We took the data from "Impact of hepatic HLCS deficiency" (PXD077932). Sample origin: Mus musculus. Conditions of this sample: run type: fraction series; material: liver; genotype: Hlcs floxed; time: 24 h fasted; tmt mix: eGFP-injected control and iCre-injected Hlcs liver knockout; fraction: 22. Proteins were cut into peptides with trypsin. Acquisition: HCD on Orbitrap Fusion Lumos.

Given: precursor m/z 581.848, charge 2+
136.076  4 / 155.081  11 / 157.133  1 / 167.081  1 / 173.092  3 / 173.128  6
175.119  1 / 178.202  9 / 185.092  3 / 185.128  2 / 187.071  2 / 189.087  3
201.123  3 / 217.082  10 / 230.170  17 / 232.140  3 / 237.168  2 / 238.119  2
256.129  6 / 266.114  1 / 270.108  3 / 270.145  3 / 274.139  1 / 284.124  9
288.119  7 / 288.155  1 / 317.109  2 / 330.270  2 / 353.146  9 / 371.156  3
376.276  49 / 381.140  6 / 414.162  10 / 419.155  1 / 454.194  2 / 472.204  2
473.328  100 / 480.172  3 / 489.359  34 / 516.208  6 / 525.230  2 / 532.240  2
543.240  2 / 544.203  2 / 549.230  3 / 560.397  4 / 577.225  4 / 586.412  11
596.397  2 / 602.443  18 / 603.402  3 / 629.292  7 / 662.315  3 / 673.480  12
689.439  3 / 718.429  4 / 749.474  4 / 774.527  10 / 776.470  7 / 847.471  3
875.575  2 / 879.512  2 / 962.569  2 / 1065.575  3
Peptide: TDATTAIIK[TMT6plex]
Confidence: 99%
Formula: C48[13C]4H92N11[15N]O17
Calculated mass: 1161.6808 Da
Bonds covered: 7 of 8
Observed mass: 1161.681 Da
Residues whose order the peaks leave open: T1-D2
Ions assigned:
y1+: 376.276
y2+: 489.359
y3+: 602.443
whole tag: 230.170
y4+: 673.480
y5+: 774.527
b2+: 217.082
b3+: 288.119
internal ATT-H2O: 256.129
b4-H2O+: 371.156
b3-H2O+: 270.108
a2+: 189.087
y6+: 875.575
b6-H2O+: 543.240
b5-H2O+: 472.204
internal ATT: 274.139